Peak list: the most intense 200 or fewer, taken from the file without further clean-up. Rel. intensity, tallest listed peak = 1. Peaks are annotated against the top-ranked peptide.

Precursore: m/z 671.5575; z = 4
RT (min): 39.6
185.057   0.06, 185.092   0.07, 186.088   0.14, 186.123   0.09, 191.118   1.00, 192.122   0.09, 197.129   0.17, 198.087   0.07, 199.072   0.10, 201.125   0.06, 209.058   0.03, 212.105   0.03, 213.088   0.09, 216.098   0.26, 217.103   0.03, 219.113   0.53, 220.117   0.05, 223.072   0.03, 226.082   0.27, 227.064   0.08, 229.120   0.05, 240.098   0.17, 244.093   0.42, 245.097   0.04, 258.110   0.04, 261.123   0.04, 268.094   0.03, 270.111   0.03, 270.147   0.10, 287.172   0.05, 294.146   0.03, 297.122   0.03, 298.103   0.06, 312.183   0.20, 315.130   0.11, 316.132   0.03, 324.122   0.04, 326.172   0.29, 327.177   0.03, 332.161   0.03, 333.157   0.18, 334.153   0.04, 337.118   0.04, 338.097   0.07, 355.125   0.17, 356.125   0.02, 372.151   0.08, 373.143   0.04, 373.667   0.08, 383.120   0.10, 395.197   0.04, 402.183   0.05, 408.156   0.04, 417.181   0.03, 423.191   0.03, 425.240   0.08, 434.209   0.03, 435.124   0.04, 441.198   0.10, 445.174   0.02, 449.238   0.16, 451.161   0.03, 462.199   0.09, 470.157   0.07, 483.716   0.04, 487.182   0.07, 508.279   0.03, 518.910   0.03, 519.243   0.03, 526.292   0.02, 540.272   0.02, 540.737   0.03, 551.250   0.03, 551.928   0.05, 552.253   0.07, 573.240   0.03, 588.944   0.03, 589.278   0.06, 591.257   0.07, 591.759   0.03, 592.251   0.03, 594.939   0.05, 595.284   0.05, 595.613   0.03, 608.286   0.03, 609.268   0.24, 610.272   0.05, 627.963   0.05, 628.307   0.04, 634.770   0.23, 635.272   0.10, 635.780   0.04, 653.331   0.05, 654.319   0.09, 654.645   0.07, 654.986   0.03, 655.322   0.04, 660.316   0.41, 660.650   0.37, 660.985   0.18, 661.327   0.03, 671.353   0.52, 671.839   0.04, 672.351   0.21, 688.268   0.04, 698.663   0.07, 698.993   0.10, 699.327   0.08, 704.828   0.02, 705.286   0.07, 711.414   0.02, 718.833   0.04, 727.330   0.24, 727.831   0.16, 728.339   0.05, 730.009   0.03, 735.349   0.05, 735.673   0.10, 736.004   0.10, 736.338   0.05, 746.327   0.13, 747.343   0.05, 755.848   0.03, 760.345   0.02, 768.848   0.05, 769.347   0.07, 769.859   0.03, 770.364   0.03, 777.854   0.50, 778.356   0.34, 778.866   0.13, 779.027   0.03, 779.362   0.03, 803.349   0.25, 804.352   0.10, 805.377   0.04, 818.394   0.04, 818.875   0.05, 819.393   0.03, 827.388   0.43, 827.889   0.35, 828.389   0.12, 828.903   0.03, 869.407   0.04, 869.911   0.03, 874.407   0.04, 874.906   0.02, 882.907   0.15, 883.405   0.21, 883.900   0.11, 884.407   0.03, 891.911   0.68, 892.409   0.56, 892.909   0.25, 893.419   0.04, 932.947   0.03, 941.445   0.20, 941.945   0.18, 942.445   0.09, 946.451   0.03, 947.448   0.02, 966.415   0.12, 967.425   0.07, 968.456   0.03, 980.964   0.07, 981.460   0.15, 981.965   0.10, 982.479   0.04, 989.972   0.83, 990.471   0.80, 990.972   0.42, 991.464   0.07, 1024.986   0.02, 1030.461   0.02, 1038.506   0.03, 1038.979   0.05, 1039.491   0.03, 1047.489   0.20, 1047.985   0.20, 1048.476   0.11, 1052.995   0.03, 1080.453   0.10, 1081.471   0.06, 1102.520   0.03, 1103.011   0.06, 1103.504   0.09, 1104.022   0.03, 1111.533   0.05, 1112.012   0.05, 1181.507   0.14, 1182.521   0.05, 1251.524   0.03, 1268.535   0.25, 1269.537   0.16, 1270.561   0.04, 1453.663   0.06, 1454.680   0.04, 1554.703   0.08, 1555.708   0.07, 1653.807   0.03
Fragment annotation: 185.092 (DP-CO internal), 186.088 (AN internal), 191.118 (a2), 192.122 (a2 isotope), 197.129 (PV internal), 198.087 (TN-H2O internal), 201.125 (VT internal), 213.088 (DP internal), 216.098 (TN internal), 217.103 (TN internal isotope), 219.113 (b2), 220.117 (b2 isotope), 226.082 (NE-H2O internal), 229.120 (VE internal), 240.098 (EQ-H2O internal), 244.093 (NE internal), 245.097 (NE internal isotope), 258.110 (EQ internal), 287.172 (TK[+57.0215] internal), 297.122 (ANE-H2O internal), 312.183 (y2), 315.130 (ANE internal), 316.132 (ANE internal isotope), 326.172 (PVE internal), 327.177 (PVE internal isotope), 333.157 (b3), 372.151 (NEQ internal), 373.667 (y5++), 402.183 (y6++), 425.240 (PVEV internal), 441.198 (DPVE internal), 445.174 (b4-NH3), 449.238 (y3), 462.199 (b4), 483.716 (y7++), 487.182 (NEQD internal), 518.910 (y12+++), 519.243 (y12+++ isotope), 526.292 (PVEVT internal), 540.737 (y8++), 551.928 (y13+++), 591.257 (y9++), 591.759 (y9++ isotope), 594.939 (y14+++), 609.268 (y4), 610.272 (y4 isotope), 627.963 (y15+++), 634.770 (y10++), 635.272 (y10++ isotope), 660.316 (y16+++), 660.650 (y16+++ isotope), 660.985 (y16+++ 2nd isotope), 698.663 (y17+++), 698.993 (y17+++ isotope), 699.327 (y17+++ 2nd isotope), 705.286 (b6), 727.330 (y11++), 727.831 (y11++ isotope), 728.339 (y11++ 2nd isotope), 746.327 (y5), 768.848 (y12-H2O++), 769.347 (y12-NH3++), 777.854 (y12++), 778.356 (y12++ isotope), 803.349 (y6), 804.352 (y6 isotope), 818.875 (y13-NH3++), 827.388 (y13++), 827.889 (y13++ isotope), 828.389 (y13++ 2nd isotope), 882.907 (y14-H2O++), 883.405 (b8-H2O), 884.407 (b8-H2O isotope), 891.911 (y14++), 892.409 (y14++ isotope), 892.909 (y14++ 2nd isotope), 941.445 (y15++), 941.945 (y15++ isotope), 942.445 (y15++ 2nd isotope), 966.415 (y7), 967.425 (y7 isotope), 980.964 (y16-H2O++), 981.460 (y16-NH3++), 981.965 (y16-NH3++ isotope), 989.972 (y16++), 990.471 (y16++ isotope), 990.972 (y16++ 2nd isotope), 1038.979 (y17-NH3++), 1047.489 (y17++), 1047.985 (y17++ isotope), 1080.453 (y8), 1102.520 (y18-H2O++), 1103.011 (y18-NH3++), 1103.504 (y18-NH3++ isotope), 1181.507 (y9), 1182.521 (y9 isotope), 1268.535 (y10), 1269.537 (y10 isotope), 1453.663 (y11), 1554.703 (y12), 1555.708 (y12 isotope)
Top hit: FANEQDPVEVTK[+57.0215]STNYGHC[+57.0215]HHR
Confidence in the match: highly likely, 90%
PTMs: carbamidomethylation on K12 and carbamidomethylation on C19; Precursor mass error: +0.6 ppm; Explained intensity: 77%; Bonds covered: 19 of 21; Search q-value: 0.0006; Order not shown by the fragments: F1-A2, H21-R22

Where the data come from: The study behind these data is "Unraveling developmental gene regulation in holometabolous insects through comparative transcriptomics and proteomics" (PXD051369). Sample source (organism): Bombyx mori. Conditions of this sample: material: whole animal; time: egg, freshly laid (white); stage: egg. Proteins were subjected to digestion with trypsin. The instrument in this experiment was Orbitrap Exploris 480; ions were fragmented by HCD.